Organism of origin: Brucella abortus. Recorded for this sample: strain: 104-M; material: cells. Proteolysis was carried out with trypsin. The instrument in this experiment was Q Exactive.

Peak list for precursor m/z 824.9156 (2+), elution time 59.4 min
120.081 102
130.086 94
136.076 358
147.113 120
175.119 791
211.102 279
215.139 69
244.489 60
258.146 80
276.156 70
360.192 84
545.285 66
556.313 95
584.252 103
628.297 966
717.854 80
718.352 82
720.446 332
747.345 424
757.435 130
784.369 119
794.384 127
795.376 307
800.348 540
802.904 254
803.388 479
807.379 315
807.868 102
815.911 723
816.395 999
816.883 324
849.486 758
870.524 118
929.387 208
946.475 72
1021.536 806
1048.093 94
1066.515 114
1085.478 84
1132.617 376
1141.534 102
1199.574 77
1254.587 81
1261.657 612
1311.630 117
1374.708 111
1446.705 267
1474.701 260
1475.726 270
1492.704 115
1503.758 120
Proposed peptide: ITYIDGDEGVLLYR with a sodium ion in place of a proton (+21.982 Da); the site is not settled
Estimated confidence: fairly confident
Species: Brucella abortus
Fragment annotation: 175.119 is y1, 720.446 is y6, 849.486 is y7, 1021.536 is y9, 717.854 is y12++, 215.139 is b2, 628.297 is b5, 800.348 is b7, 929.387 is b8, 1085.478 is b10, 1311.630 is b12, 1474.701 is b13, 1141.534 is y10-NH3, 1254.587 is y11-NH3, 360.192 is b3-H2O, 815.911 is p-H2O++, 816.395 is p-NH3++, 136.076 is immonium Y, 718.352 is y12++ iso1